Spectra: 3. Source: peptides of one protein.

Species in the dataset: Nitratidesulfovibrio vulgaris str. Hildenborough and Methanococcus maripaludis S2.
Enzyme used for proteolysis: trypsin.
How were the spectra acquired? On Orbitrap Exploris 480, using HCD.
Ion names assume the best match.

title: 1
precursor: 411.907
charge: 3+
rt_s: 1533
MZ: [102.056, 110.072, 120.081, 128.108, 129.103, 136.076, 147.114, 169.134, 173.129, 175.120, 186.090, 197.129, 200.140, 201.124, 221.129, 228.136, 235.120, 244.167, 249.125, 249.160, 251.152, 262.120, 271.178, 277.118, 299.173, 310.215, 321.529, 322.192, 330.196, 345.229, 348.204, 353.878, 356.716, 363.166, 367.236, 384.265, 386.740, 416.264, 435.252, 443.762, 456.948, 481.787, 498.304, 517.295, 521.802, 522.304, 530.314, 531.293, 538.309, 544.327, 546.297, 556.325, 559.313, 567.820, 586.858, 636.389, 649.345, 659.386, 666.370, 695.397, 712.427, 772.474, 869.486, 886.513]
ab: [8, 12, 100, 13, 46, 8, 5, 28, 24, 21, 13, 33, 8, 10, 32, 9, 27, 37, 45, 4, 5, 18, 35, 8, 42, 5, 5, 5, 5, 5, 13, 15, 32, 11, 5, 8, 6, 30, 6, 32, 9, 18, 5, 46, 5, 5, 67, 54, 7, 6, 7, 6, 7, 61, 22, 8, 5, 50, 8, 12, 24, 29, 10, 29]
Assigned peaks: Imm-F at 120.081, a2 at 173.129, y1 at 175.120, int(NL-28) at 200.140, b2 at 201.124, int(TF-28) at 221.129, int(NL) at 228.136, int(TF) at 249.125, int(FN) at 262.120, y2-17 at 271.178, y6(2+) at 330.196, y3 at 345.229, int(TFN) at 363.166, y7(2+) at 386.740, y4 at 416.264, y8-17(2+) at 435.252, y8(2+) at 443.762, y9(2+) at 517.295, y5 at 531.293, y10(2+) at 567.820, y6 at 659.386, y7 at 772.474, y8-17 at 869.486, y8 at 886.513
Call: VTFNLKDAGLR
Chance of being right: 99%

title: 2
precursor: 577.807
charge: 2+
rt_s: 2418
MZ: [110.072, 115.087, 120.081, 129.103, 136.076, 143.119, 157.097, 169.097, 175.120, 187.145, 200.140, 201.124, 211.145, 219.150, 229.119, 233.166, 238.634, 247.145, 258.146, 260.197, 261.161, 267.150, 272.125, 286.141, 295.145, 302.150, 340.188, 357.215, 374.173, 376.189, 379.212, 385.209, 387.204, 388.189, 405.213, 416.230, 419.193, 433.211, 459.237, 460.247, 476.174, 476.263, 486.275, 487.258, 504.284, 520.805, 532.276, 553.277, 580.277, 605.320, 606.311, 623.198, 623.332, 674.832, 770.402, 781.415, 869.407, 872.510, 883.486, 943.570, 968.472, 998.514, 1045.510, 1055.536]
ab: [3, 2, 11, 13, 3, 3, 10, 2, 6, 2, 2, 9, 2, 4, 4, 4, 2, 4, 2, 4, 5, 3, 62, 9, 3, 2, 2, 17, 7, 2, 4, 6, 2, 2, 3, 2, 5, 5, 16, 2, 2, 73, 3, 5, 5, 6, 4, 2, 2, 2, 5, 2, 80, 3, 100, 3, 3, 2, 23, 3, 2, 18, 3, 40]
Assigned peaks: Imm-F at 120.081, a2 at 129.103, b2 at 157.097, y1 at 175.120, int(DL-28) at 201.124, int(DL) at 229.119, int(LF-28) at 233.166, int(LF) at 261.161, int(FF-28) at 267.150, b3 at 272.125, int(GDL) at 286.141, int(FF) at 295.145, int(FPG) at 302.150, a4 at 357.215, int(DLF) at 376.189, y3 at 379.212, b4 at 385.209, int(GDLF) at 433.211, y4-17 at 459.237, y4 at 476.263, a5 at 504.284, b5 at 532.276, y5-17 at 606.311, y5 at 623.332, y6 at 770.402, y7 at 883.486, y8 at 998.514, y9 at 1055.536
Call: VGDLFFPGFR
Chance of being right: 99%

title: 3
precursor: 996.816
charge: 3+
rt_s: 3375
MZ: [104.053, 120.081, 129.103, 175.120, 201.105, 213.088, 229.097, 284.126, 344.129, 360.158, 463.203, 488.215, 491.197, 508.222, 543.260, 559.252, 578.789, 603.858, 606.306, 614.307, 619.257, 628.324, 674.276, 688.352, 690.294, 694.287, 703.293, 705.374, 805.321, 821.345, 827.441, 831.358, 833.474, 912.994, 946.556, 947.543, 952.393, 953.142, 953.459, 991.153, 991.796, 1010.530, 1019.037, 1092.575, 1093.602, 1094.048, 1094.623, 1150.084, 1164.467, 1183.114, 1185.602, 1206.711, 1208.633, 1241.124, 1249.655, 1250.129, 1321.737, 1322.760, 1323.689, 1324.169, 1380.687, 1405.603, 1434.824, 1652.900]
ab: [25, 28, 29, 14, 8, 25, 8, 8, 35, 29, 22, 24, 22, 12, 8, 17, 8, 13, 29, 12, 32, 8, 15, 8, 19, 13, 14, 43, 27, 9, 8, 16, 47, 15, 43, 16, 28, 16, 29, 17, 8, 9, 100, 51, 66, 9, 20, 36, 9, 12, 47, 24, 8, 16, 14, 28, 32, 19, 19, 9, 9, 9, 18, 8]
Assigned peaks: Imm-M at 104.053, Imm-F at 120.081, y1 at 175.120, a2 at 201.105, int(PD) at 213.088, int(PDA) at 284.126, b3 at 344.129, int(PDF) at 360.158, a4 at 463.203, int(PDFQ) at 488.215, b4 at 491.197, int(PDFQA) at 559.252, y10(2+) at 603.858, y5 at 606.306, b5 at 619.257, y6-17 at 688.352, b6 at 690.294, y6 at 705.374, b7 at 805.321, y7 at 833.474, y16(2+) at 912.994, y8 at 946.556, b8 at 952.393, y25(3+) at 953.142, precursor-17(3+) at 991.153, y18-17(2+) at 1010.530, y18(2+) at 1019.037, y19(2+) at 1092.575, y20(2+) at 1150.084, b10 at 1164.467, y21(2+) at 1185.602, y10 at 1206.711, y22-17(2+) at 1241.124, y11 at 1321.737, y24(2+) at 1380.687, y12 at 1434.824, y14 at 1652.900
Call: MPDFQADFPDATSMLDLFLKVNSVMR
Chance of being right: 99%

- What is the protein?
  Peptidase, M23/M37 family (DVU_1851, Q72AY9, Nitratidesulfovibrio vulgaris).

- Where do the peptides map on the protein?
  VTFNLKDAGLR (92-102), VGDLFFPGFR (173-182), MPDFQADFPDATSMLDLFLKVNSVMR (246-271).

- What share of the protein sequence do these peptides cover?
  That is 47 of 440 residues, so 11%.